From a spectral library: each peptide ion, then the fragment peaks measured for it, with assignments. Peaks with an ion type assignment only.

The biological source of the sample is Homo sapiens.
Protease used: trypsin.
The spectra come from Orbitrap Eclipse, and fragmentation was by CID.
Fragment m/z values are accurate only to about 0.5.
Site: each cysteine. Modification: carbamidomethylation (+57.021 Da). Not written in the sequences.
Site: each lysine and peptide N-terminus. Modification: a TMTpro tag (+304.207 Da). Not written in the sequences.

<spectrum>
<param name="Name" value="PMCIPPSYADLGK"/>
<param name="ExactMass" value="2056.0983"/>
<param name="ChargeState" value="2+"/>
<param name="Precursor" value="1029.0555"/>
<moz>451.31 508.40 533.37 621.41 622.56 693.39 694.39 778.47 806.42 1057.63 1058.45 1154.60 1155.65 1233.67 1250.61 1251.71 1252.67 1321.59 1436.65</moz>
<height>52 82 94 166 65 260 104 168 718 79 61 76 59 60 101 1000 798 65 86</height>
<label>"y_1" "y_2" "b_2" "y_3" "y_3 13C" "b_3" "b_3 13C" "a_4" "b_4" "y_7" "y_7 13C" "y_8" "y_8 13C" "y_9-H2O" "b_8" "y_9" "y_9 13C" "b_9" "b_10"</label>
</spectrum>
How sure: 99%

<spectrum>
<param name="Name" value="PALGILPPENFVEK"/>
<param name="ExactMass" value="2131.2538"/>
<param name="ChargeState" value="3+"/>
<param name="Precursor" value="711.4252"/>
<moz>435.40 451.30 452.27 580.35 581.36 632.51 643.37 644.43 679.41 680.40 689.01 727.57 756.46 757.48 777.09 826.41 827.37 869.53 870.50 1263.58 1264.60</moz>
<height>90 95 17 195 44 1000 60 21 152 47 71 313 130 43 160 21 10 576 246 103 64</height>
<label>"b_6++" "y_1" "y_1 13C" "y_2" "y_2 13C" "y_8++" "b_4" "b_4 13C" "y_3" "y_3 13C" "y_9++" "b_11++" "b_5" "b_5 13C" "b_12++" "y_4" "y_4 13C" "b_6" "b_6 13C" "y_8" "y_8 13C"</label>
</spectrum>
How sure: 99%